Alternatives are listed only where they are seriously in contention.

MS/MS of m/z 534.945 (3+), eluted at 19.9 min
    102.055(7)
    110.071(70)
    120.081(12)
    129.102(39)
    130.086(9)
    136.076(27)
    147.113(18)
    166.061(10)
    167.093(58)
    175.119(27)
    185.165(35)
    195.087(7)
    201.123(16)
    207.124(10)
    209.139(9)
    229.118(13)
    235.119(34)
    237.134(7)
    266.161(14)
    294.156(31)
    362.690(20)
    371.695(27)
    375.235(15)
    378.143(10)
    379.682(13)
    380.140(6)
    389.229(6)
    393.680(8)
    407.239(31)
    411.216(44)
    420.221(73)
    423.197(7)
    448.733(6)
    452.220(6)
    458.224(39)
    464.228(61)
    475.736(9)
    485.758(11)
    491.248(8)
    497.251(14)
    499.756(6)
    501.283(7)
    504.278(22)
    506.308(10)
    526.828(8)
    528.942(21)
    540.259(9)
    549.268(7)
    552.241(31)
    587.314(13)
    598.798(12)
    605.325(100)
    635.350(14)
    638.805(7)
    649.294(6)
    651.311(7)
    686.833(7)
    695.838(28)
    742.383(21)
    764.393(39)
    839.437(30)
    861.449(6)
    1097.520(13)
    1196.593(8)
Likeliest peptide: LVH[Carbamidomethyl]VEEPHTETVR (90%)
Modified residues: carbamidomethylation on H3
Formula: C69H111N21O23
Calculated monoisotopic mass: 1601.8162 Da
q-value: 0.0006
From protein: Alpha-2-macroglobulin (A2M, P01023)
Residues: 720-732
Precursor neutral mass: 1601.813 Da
Residues whose order the peaks leave open: T11-V12
Fragment matches: E immonium = 102.055, H immonium = 110.071, y1 = 175.119, a2 = 185.165, internal TV = 201.123, internal PH-28 = 207.124, internal VE = 229.118, internal PH = 235.119, internal VH[Carbamidomethyl]-28 = 266.161, internal VH[Carbamidomethyl] = 294.156, y6-18(2+) = 362.690, y6(2+) = 371.695, y3 = 375.235, b3-18 = 389.229, b3 = 407.239, y7-18(2+) = 411.216, y7(2+) = 420.221, internal H[Carbamidomethyl]VE = 423.197, y11(3+) = 464.228, y8-18(2+) = 475.736, y12(3+) = 497.251, b8(2+) = 499.756, y4 = 504.278, b4 = 506.308, parent-18(3+) = 528.942, y9-18(2+) = 540.259, y9(2+) = 549.268, internal H[Carbamidomethyl]VEE = 552.241, y5-18 = 587.314, y10(2+) = 598.798, y5 = 605.325, b5 = 635.350, y11-18(2+) = 686.833, y11(2+) = 695.838, y6 = 742.383, b6 = 764.393, y7 = 839.437, b7 = 861.449, y9 = 1097.520, y10 = 1196.593

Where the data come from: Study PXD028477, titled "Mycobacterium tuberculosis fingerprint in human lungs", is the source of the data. Organisms in this study: Homo sapiens and Mycobacterium tuberculosis H37Rv. Sample conditions: material: exhaled breath condensate; extract: total protein, trypsin digest. Cleavage enzyme: trypsin. The mass spectrometer used for acquisition was Q Exactive HF-X.